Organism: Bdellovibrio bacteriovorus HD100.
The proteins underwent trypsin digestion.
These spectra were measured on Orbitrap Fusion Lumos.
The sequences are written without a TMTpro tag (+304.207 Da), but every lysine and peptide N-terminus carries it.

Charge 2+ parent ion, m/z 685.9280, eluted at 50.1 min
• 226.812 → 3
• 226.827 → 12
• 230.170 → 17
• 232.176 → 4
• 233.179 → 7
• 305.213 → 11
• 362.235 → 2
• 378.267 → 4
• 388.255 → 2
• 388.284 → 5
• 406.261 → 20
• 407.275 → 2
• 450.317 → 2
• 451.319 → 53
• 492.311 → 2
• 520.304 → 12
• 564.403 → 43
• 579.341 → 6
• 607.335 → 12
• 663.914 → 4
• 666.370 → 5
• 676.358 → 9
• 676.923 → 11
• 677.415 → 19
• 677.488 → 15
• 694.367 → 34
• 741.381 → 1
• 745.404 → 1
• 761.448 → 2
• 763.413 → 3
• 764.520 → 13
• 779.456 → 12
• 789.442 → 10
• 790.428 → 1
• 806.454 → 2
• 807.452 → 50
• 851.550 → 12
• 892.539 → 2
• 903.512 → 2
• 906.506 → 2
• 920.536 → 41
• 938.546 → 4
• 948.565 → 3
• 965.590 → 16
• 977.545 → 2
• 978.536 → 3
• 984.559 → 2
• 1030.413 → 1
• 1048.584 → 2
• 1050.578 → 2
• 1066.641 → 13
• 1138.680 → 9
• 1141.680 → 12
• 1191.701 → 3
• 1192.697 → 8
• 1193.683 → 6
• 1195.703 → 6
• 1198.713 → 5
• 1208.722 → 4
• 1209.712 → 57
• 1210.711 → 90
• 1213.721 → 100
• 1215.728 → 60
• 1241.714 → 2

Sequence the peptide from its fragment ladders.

The precursor at m/z 685.9280, charge 2+, has a neutral mass of 1369.841 Da.

Beginning at water plus a proton (19.018), read the y ions from the C-terminus:
y1 451.319: +432.301 = K(+304.21)
y2 564.403: +113.084 = L/I
y3 677.488: +113.085 = L/I
y4 764.520: +87.032 = S
y5 851.550: +87.030 = S
y6 965.590: +114.040 = N
The last y ion falls 405.26 short of MH+, which corresponds to T with the terminal +304.21

b series, reading in from the N-terminus, initial value a proton (1.007):
b1 406.261: +405.254 = T with the terminal +304.21
b2 520.304: +114.043 = N
b3 607.335: +87.031 = S
b4 694.367: +87.032 = S
b5 807.452: +113.085 = L/I
b6 920.536: +113.084 = L/I
From the last b ion to the whole peptide (MH+, less water): 432.30 = K(+304.21)

Matched to TNSSIIK, 1369.843 Da calc. Note that the steps do not separate L from I.

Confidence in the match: 0.99
Ion assignments: 305.213 [whole tag] | 378.267 [a1] | 406.261 [b1] | 451.319 [y1] | 492.311 [a2] | 520.304 [b2] | 564.403 [y2] | 579.341 [a3] | 607.335 [b3] | 666.370 [a4] | 676.358 [b4-H2O] | 676.923 [parent-H2O++] | 677.415 [parent-NH3++] | 677.488 [y3] | 694.367 [b4] | 764.520 [y4] | 779.456 [a5] | 789.442 [b5-H2O] | 790.428 [b5-NH3] | 807.452 [b5] | 851.550 [y5] | 892.539 [a6] | 903.512 [b6-NH3] | 920.536 [b6] | 948.565 [y6-NH3] | 965.590 [y6]